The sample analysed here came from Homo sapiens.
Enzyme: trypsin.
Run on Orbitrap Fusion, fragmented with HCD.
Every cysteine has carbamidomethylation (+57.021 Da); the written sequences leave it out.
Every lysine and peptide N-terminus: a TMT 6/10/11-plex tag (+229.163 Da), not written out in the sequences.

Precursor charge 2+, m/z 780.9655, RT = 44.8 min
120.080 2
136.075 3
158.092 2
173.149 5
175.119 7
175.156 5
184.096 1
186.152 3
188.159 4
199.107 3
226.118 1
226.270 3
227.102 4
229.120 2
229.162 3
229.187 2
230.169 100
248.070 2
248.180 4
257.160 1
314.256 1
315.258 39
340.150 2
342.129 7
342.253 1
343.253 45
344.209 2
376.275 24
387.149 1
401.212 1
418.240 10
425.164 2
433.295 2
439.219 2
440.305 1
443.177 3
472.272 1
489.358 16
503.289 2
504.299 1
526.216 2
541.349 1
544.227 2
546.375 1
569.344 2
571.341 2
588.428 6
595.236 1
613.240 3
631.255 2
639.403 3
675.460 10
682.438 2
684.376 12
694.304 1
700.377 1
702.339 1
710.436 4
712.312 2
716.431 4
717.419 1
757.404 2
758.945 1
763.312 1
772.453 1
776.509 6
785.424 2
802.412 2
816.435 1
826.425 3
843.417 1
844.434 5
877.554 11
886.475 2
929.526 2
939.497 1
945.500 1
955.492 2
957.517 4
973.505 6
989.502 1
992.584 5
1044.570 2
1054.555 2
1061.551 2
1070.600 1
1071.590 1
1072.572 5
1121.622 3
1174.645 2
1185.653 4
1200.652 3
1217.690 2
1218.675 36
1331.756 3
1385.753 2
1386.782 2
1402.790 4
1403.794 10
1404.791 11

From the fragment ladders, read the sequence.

The neutral mass calculated from the precursor m/z 780.9655 and charge 2+ is 1559.916 Da.

y ions: C-terminus first, starting mass water plus a proton (19.018):
y1 376.275: +357.257 = K(+229.16)
y2 489.358: +113.083 = L/I
y3 588.428: +99.070 = V
y4 675.460: +87.032 = S
y5 776.509: +101.049 = T
y6 877.554: +101.045 = T
y7 992.584: +115.030 = D
y8 1121.622: +129.038 = E
y9 1218.675: +97.053 = P
Last y ion to MH+: 342.25 = L/I with the terminal +229.16

Reading from the N-terminal end, the b series starts at a proton (1.007):
b1 343.253: +342.246 = L/I with the terminal +229.16
b2 440.305: +97.052 = P
b3 569.344: +129.039 = E
b4 684.376: +115.032 = D
b5 785.424: +101.048 = T
b6 886.475: +101.051 = T
b7 973.505: +87.030 = S
b8 1072.572: +99.067 = V
b9 1185.653: +113.081 = L/I
Remaining mass between the last b ion and MH+ - H2O: 357.26 = K(+229.16)

The matched peptide reads LPEDTTSVLK and has a calculated mass of 1559.918 Da. The masses do not tell L from I, so that choice is not read from the ladders.

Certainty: 99%
Matched peaks: 199.11 = internal PE-CO, 227.10 = internal PE, 230.17 = whole tag, 315.26 = a1, 342.13 = internal PED, 343.25 = b1, 376.28 = y1, 440.31 = b2, 443.18 = internal PEDT, 489.36 = y2, 541.35 = a3, 544.23 = internal PEDTT, 569.34 = b3, 588.43 = y3, 631.26 = internal PEDTTS, 675.46 = y4, 684.38 = b4, 772.45 = parent-NH3++, 776.51 = y5, 785.42 = b5, 877.55 = y6, 886.48 = b6, 955.49 = b7-H2O, 973.51 = b7, 992.58 = y7, 1044.57 = a8, 1054.56 = b8-H2O, 1072.57 = b8, 1121.62 = y8, 1185.65 = b9, 1218.68 = y9